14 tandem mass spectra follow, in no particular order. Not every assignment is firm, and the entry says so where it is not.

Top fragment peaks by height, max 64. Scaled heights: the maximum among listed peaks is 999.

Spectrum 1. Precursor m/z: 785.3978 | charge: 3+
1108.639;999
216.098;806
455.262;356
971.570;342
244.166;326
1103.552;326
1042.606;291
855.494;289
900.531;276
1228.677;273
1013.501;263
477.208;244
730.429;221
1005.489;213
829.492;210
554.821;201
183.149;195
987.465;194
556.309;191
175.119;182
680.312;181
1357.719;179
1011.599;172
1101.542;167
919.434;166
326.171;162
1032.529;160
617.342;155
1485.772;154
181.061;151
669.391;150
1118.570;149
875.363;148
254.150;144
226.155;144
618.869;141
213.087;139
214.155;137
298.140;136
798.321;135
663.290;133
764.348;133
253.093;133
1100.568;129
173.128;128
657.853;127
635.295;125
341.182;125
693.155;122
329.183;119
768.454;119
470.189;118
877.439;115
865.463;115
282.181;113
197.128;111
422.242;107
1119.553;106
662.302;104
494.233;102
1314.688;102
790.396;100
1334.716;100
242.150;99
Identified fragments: y1 +R = 175.119, y4 +K[Carbamidomethyl]QE = 617.342, y5 +L = 730.429, y6 +V = 829.492, y7 +A = 900.531, y8 +A = 971.570, y9 +A = 1042.606, y10 +W = 1228.677, y11 +E = 1357.719, y13 +GA = 1485.772, y19^2+ = 1013.501, b2 +SQ = 216.098, b3 +L = 329.183, int. AAV = 242.150, int. LPA = 282.181, int. PAE = 298.140, int. PAEGD = 470.189, int. LK[Carbamidomethyl]QE = 556.309
Rank 1: SQLPAEGDAGAEWAAAVLK[Carbamidomethyl]QER (55%); else SQLPAEGDAGAEWAAAVLKQE[Carbamidomethyl]R (20%)
These differ only in where the modification sits.

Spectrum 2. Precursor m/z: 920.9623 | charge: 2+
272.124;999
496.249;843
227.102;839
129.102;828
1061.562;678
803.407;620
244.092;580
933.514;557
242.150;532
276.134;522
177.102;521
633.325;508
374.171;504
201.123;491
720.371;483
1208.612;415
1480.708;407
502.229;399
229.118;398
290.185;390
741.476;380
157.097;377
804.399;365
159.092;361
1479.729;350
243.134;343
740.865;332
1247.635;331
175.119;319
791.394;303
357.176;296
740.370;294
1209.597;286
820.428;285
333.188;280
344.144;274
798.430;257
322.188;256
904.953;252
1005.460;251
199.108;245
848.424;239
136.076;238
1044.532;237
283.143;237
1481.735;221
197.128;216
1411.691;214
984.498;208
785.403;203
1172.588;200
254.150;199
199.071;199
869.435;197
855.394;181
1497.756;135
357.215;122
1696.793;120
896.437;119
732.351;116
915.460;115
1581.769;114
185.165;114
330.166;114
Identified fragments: y5 = 633.325, b7 = 785.403, b10 +FEF = 1208.612, b13 +PEF = 1581.769, b13^2+ = 791.394, y2-H2O = 242.150, y2-NH3 = 243.134, b2-H2O = 197.128, b3-H2O = 254.150, b8-NH3 = 915.460
Rank 1: LTGK[Carbamidomethyl]DVNFEFPEFQL (20%); else LTGKD[Carbamidomethyl]VNFEFPEFQL (10%); else [Carbamidomethyl]-LTGKDVNFEFPEFQL (10%)
These differ only in where the modification sits.

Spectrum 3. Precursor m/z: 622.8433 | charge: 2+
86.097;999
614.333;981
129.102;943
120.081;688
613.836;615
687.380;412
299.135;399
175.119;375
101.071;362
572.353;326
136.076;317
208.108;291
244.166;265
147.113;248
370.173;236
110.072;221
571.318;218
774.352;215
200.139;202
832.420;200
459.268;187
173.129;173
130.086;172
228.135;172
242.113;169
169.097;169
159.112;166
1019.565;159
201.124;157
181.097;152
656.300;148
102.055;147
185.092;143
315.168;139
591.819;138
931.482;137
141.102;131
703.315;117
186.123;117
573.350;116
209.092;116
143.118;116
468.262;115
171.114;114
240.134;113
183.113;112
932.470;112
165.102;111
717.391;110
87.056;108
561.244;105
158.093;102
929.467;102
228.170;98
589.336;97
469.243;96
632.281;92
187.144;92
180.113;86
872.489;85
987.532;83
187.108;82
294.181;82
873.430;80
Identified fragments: y1 +R = 175.119, y4 +GNL = 459.268, y5 +L = 572.353, y6 +D = 687.380, y7 +K[Carbamidomethyl] = 872.489, y8 +F = 1019.565, y1-NH3 = 158.093, b2-H2O = 208.108, b2-NH3 = 209.092, b5-NH3 = 656.300, a1 = 101.071, precursor-H2O^2+ = 613.836, precursor-NH3^2+ = 614.333, int. LG-CO = 143.118, int. LG = 171.114, int. NL-CO = 200.139, int. NL = 228.135, imm(L/I) = 86.097, imm(N) = 87.056, imm(F) = 120.081
Rank 1: QPFK[Carbamidomethyl]DLGNLR (75%)

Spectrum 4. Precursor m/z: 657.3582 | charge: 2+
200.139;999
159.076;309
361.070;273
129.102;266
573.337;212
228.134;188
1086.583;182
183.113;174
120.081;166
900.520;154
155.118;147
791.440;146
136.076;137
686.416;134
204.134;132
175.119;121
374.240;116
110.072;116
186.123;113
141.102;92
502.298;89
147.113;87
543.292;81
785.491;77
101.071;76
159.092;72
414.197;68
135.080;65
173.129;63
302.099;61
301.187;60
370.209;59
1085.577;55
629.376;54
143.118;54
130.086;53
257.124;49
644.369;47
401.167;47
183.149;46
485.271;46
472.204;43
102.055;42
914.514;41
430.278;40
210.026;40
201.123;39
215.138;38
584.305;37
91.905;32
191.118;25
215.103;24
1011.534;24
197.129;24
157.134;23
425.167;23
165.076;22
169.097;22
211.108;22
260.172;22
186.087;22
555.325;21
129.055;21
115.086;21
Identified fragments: y1 +K = 147.113, y2 +G = 204.134, y4 +GI = 374.240, y5 +Q = 502.298, y6 +A = 573.337, y7 +I = 686.416, y8 +V = 785.491, y9 +D = 900.520, y10 +E[Carbamidomethyl] = 1086.583, b2 +NI = 228.134, b3 +E[Carbamidomethyl] = 414.197, y1-H2O = 129.102, y1-NH3 = 130.086, y2-H2O = 186.123, y5-NH3 = 485.271, b2-NH3 = 211.108, a2 = 200.139, int. QG = 186.087, int. DV = 215.103, int. AQG = 257.124, int. E[Carbamidomethyl]D = 302.099, int. IAQG = 370.209, int. E[Carbamidomethyl]DV = 401.167, imm(Q) = 101.071
Rank 1: NIE[Carbamidomethyl]DVIAQGIGK (75%)

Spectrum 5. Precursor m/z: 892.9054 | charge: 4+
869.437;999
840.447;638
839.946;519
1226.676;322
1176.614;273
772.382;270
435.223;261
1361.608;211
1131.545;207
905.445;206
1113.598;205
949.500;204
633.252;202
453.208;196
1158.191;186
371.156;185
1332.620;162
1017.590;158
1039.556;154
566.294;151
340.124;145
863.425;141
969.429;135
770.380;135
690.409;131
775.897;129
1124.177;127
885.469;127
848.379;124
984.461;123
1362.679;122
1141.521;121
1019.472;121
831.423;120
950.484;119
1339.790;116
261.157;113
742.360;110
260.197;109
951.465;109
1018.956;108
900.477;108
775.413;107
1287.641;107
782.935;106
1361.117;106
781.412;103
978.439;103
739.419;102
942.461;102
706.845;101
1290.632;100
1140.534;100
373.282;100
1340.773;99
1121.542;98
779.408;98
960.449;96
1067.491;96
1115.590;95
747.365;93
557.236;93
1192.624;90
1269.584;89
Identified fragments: none
Rank 1: unidentified

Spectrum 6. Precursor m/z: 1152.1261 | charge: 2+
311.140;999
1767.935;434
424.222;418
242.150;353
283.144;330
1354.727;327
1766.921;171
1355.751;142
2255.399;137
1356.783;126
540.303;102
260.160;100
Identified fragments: y2 +P[Oxidation]K = 260.160, y12 = 1354.727, y16 = 1766.921, b2 +YF = 311.140, b3 +I = 424.222, y2-H2O = 242.150, a2 = 283.144, int. PLDTL = 540.303
Rank 1: YFILPDSLPLDTLLVDVEP[Oxidation]K (40%)

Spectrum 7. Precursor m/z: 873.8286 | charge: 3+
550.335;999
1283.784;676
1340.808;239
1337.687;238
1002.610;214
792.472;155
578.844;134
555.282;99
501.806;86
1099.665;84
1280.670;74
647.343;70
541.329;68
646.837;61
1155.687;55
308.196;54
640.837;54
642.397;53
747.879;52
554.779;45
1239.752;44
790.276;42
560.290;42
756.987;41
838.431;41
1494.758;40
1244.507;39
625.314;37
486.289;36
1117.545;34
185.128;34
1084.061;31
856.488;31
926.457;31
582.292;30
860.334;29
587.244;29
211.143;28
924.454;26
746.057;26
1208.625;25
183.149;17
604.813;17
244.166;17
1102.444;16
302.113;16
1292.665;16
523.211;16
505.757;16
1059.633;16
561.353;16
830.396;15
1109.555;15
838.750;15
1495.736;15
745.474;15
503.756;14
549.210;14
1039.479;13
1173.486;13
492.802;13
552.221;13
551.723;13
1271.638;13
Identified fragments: none
Rank 1: unidentified

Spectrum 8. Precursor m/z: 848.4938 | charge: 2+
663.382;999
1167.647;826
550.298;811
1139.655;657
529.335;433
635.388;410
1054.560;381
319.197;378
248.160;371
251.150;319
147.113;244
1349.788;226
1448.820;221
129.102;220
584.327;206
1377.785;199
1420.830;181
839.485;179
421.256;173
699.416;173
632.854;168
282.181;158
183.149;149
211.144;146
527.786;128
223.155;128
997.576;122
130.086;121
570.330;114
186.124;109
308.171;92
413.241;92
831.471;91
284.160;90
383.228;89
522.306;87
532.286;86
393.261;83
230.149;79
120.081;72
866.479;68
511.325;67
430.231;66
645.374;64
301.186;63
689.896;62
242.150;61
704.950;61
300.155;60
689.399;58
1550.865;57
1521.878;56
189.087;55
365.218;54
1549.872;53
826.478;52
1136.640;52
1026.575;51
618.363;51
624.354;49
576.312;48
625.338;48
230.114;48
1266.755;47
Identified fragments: y1 +K = 147.113, y2 +T = 248.160, y3 +A = 319.197, y5 +PL = 529.335, y10 = 997.576, y12 +IR = 1266.755, b2 +TS = 189.087, b4 +LQ = 430.231, b6 +IR = 699.416, b10 = 1054.560, b10^2+ = 527.786, b11 +L = 1167.647, b11^2+ = 584.327, b12^2+ +P = 632.854, b13 +L = 1377.785, b13^2+ = 689.399, b14 +A = 1448.820, b15 +T = 1549.872, y1-H2O = 129.102, y1-NH3 = 130.086, y2-H2O = 230.149, y3-H2O = 301.186, y5-H2O = 511.325, y11-NH3 = 1136.640, b3-H2O = 284.160, b8-NH3 = 866.479, a10 = 1026.575, a11 = 1139.655, a13 = 1349.788, a14 = 1420.830, a15 = 1521.878, precursor-H2O^2+ = 839.485, int. LP-CO = 183.149, int. LP = 211.144, int. LQ = 242.150, int. PLA = 282.181, int. PLAT = 383.228, b13^2+ M+1 = 689.896, b15 M+1 = 1550.865
Rank 1: TSLQIRPSGNLPLATK (99%)
Calculated monoisotopic mass: 1694.9679 Da; Cleavages seen: 9 of 15; Source protein: NAD-dependent protein deacylase sirtuin-6 (SIRT6, Q8N6T7); Position in protein: 215-230; Peptide ends: one end was not made by the enzyme; Residues the ladder does not order: T1-S2, L3-Q4, I5-R6, P7-N10

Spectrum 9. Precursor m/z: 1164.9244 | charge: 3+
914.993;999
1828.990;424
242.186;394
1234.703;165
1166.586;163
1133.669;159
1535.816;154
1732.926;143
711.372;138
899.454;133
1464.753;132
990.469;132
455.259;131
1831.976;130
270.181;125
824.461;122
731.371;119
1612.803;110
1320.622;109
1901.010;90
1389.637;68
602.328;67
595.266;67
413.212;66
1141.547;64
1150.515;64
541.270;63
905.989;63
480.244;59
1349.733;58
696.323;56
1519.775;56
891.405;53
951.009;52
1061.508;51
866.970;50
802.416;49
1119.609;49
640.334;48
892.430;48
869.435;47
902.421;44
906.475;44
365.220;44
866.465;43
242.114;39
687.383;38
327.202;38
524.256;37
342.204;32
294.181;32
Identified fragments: y3 +HEK = 413.212, y4 +Q = 541.270, y5 +V = 640.334, y6 +A = 711.372, y7 +L = 824.461, y10 +PVL = 1133.669, y11 +T = 1234.703, y12 +D = 1349.733, y13 +D = 1464.753, y14 +A = 1535.816, y16^2+ +PV = 866.465, y17 +P = 1828.990, y17^2+ = 914.993, b2 +[Carbamidomethyl]-VI = 270.181, b3 +G = 327.202, b4 +Q = 455.259, b5 +F = 602.328, b6 +E = 731.371, b7 +C[Carbamidomethyl] = 891.405, b8 +V = 990.469, b9 +C[Carbamidomethyl] = 1150.515, b11 +GL = 1320.622, y17-H2O^2+ = 905.989, y17-NH3^2+ = 906.475, b12-H2O = 1389.637, a2 = 242.186, int. PPV = 294.181, int. APPV = 365.220, int. PPVAD = 480.244, y16^2+ M+1 = 866.970
Rank 1: [Carbamidomethyl]-VIGQFEC[Carbamidomethyl]VC[Carbamidomethyl]GLSWAPPVADDTPVLLAVQHEK (40%)

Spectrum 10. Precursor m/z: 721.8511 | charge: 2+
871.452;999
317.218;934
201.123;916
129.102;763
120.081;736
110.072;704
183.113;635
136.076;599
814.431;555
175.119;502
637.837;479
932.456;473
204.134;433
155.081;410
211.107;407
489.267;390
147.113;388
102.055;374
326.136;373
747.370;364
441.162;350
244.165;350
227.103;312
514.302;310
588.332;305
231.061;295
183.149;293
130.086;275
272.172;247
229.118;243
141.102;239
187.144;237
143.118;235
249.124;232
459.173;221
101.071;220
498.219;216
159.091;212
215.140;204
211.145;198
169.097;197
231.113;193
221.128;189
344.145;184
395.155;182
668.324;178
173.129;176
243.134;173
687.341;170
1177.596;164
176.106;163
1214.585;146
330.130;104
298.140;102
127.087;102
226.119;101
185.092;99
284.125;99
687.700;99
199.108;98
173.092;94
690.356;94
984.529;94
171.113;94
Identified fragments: none
Rank 1: none found

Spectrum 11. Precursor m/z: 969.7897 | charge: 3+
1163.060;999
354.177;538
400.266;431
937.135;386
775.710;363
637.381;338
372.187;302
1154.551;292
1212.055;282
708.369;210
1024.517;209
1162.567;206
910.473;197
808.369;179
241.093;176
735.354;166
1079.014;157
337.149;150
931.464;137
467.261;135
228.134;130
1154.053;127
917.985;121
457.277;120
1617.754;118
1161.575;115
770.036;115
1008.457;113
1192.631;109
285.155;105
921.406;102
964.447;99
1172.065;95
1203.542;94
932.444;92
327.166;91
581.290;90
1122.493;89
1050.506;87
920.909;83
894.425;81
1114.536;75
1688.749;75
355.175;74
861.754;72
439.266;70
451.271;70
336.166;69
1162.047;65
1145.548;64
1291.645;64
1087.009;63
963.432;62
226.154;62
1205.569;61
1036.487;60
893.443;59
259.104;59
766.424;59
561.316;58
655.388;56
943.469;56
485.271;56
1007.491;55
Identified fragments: y3 +PKR = 400.266, y6 +PAS[Phospho] = 735.354, y9 +GSE = 1008.457, y10 +N = 1122.493, y22^2+ = 1212.055, b2 +IN = 228.134, b3 +G = 285.155, b4 +S = 372.187, b5 +I = 485.271, b12 = 1192.631, b17^2+ = 893.443, b21^2+ = 1087.009, y6-H3PO4 = 637.381, y7-H3PO4 = 766.424, y9-H3PO4 = 910.473, y10-H3PO4 = 1024.517, y11-H3PO4 = 1161.575, y11-H3PO4^2+ = 581.290, y15-H3PO4 = 1617.754, y19-H3PO4^2+ = 1050.506, y20-H3PO4^2+ = 1079.014, y21-H3PO4^2+ = 1114.536, y22-H3PO4^2+ = 1163.060, y22-NH3^2+ = 1203.542, b4-H2O = 354.177, b5-H2O = 467.261, b23-H2O^2+ = 1162.047, b24-H3PO4^2+ = 1205.569, a5 = 457.277, precursor-H3PO4^3+ = 937.135, int. PK = 226.154, int. NGS-H2O = 241.093, int. NGS = 259.104
Rank 1: INGSIPAGPKQEPC[Carbamidomethyl]AQHNGSEPAS[Phospho]PKR (98%)
Calculated monoisotopic mass: 2906.3495 Da; Cleavages seen: 9 of 26; Source protein: NAD-dependent protein deacylase sirtuin-6 (SIRT6, Q8N6T7); Position in protein: 307-333; Residues the ladder does not order: I1-N2, P6-E12, P13-H17, G19-E21, P22-S24, P25-R27

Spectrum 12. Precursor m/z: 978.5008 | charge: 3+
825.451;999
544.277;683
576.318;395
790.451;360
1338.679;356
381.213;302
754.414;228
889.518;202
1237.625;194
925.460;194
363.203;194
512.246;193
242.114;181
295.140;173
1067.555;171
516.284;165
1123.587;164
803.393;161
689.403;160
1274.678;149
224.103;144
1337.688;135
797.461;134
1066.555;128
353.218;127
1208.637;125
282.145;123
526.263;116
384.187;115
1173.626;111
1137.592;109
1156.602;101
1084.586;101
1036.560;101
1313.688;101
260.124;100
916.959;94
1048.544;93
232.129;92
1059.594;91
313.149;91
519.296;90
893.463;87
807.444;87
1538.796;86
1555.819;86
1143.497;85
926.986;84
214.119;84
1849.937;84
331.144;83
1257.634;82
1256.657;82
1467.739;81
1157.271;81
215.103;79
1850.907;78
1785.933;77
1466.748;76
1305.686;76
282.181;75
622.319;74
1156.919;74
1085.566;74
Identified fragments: y4 = 519.296, y5 +G = 576.318, y6 +L = 689.403, y7 +T = 790.451, y8 +V = 889.518, y9 +M[Oxidation] = 1036.560, y10 +S = 1123.587, y11 +N = 1237.625, y12 +T = 1338.679, y13 +Q = 1466.748, y18 = 1849.937, y18^2+ = 925.460, y26^2+ = 1337.688, b2 +[Carbamidomethyl]-TT = 260.124, b7 = 803.393, b10 +PLA = 1084.586, b15 = 1467.739, y10-CH4SO = 1059.594, y11-CH4SO = 1173.626, y12-CH4SO = 1274.678, y18-CH4SO^2+ = 893.463, y18-NH3^2+ = 916.959, y26-CH4SO^2+ = 1305.686, b2-H2O = 242.114, b6-H2O = 622.319, b10-H2O = 1066.555, a2 = 232.129, int. PPS = 282.145, int. PLA = 282.181, int. APGS = 313.149, int. LGC[Carbamidomethyl] = 331.144, int. PPSV = 381.213, int. PGSAA = 384.187, int. PGSAAQ = 512.246, int. PPSVY = 544.277, b10-H2O M+1 = 1067.555
Rank 1: [Carbamidomethyl]-TTPPSVYPLAPGSAAQTNSM[Oxidation]VTLGC[Carbamidomethyl]LVK (35%)

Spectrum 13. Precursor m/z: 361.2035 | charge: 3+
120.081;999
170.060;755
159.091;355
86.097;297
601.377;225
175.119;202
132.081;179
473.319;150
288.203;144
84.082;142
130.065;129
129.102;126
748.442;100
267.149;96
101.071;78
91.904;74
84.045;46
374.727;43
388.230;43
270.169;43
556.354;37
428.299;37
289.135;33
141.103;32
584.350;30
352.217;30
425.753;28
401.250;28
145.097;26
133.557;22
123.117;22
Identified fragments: y1 +R = 175.119, y2 +L = 288.203, y3 +K[Carbamidomethyl] = 473.319, y4 +Q = 601.377, y5 +F = 748.442, y5^2+ = 374.727, y4-NH3 = 584.350, imm(Q-NH3) = 84.045, imm(L/I) = 86.097, imm(Q) = 101.071, imm(F) = 120.081, imm(W) = 159.091
Rank 1: WFFQK[Carbamidomethyl]LR (90%)
Calculated monoisotopic mass: 1080.5869 Da; Cleavages seen: 5 of 6; Source protein: Large ribosomal subunit protein eL27 (RPL27, P61353); Position in protein: 129-135; Residues the ladder does not order: W1-F2

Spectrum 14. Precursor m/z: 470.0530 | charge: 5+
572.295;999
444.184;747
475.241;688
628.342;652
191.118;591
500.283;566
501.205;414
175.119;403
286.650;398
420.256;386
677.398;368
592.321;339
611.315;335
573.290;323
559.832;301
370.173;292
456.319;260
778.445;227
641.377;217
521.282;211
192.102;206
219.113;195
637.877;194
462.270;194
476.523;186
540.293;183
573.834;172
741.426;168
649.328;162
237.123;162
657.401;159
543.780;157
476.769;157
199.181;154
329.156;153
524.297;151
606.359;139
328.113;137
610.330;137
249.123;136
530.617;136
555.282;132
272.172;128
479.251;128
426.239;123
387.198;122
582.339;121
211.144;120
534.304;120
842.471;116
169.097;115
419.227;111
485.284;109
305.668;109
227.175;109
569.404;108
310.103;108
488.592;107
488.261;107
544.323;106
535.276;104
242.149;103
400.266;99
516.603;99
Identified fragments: y1 +R = 175.119, y4 +GGW = 475.241, y5 +P = 572.295, y5^2+ = 286.650, y8^2+ +LVK[Carbamidomethyl] = 485.284, b3 +RGD = 329.156, b4 +D = 444.184, b14^3+ = 530.617, b15^3+ +K[Carbamidomethyl] = 592.321, y8-NH3^2+ = 476.769
Rank 1: RGDDSRPGPWRPLVK[Carbamidomethyl]PGGWR (15%); else [Carbamidomethyl]-RGDDSRPGPWRPLVKPGGWR (10%); else RGDD[Carbamidomethyl]SRPGPWRPLVKPGGWR (5%)
These differ only in where the modification sits.

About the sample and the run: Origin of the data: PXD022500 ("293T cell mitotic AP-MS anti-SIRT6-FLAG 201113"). The sample derives from Homo sapiens. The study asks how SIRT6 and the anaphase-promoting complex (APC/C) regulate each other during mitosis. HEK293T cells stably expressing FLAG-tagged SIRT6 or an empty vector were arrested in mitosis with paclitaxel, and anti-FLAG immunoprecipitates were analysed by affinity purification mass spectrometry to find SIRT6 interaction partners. Experimental condition: strain: HEK293T; material: cells; treatment: paclitaxel (mitotic arrest); time: mitosis; medium: DMEM with 10% fetal bovine serum; extract: anti-FLAG immunoprecipitation, in-gel digest. The protein sample was treated with trypsin for digestion. Acquisition details: instrument Q Exactive HF, fragmentation HCD.